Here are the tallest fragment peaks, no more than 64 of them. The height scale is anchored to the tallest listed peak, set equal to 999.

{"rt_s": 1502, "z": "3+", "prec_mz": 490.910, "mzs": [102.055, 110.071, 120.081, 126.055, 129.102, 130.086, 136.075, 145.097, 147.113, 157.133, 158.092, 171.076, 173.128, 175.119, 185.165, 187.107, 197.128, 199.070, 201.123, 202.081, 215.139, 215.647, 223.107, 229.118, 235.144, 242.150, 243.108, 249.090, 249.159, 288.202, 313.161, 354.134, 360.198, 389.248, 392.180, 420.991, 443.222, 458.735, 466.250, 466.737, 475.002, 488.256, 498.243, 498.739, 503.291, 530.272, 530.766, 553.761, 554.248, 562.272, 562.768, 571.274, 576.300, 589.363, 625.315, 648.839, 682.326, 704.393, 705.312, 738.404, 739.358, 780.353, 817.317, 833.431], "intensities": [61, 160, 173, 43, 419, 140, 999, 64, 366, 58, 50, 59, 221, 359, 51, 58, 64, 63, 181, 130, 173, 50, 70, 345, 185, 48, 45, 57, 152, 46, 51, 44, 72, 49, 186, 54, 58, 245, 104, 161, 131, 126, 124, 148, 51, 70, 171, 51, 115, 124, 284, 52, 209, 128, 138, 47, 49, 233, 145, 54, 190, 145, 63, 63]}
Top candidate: ESLQQM(+15.99)LHQGQR
Est. probability: 99%
Other contenders: none
Formula: C59H99N21O21S; Calculated monoisotopic mass: 1469.7045 Da; Explained intensity: 19%; Residues the ladder does not order: E1-L3, G10-Q11
Peak identities:
| m/z | ion |
|---|---|
| 102.055 | a1 |
| 110.071 | Imm-H |
| 158.092 | y1-NH3 |
| 175.119 | y1 |
| 199.070 | b2-H2O |
| 313.161 | y5 2+ |
| 360.198 | y3 |
| 443.222 | y7 2+ |
| 488.256 | y4 |
| 498.739 | y8-NH3 2+ |
| 562.768 | y9-NH3 2+ |
| 571.274 | y9 2+ |
| 625.315 | y5 |
| 738.404 | y6 |

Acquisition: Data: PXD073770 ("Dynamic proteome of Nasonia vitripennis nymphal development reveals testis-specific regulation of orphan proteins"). The sample was taken from Nasonia vitripennis. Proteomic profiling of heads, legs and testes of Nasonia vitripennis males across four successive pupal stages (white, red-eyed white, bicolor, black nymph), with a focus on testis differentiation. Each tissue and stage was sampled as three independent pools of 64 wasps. For digestion, trypsin was used. MS/MS acquired on Q Exactive HF.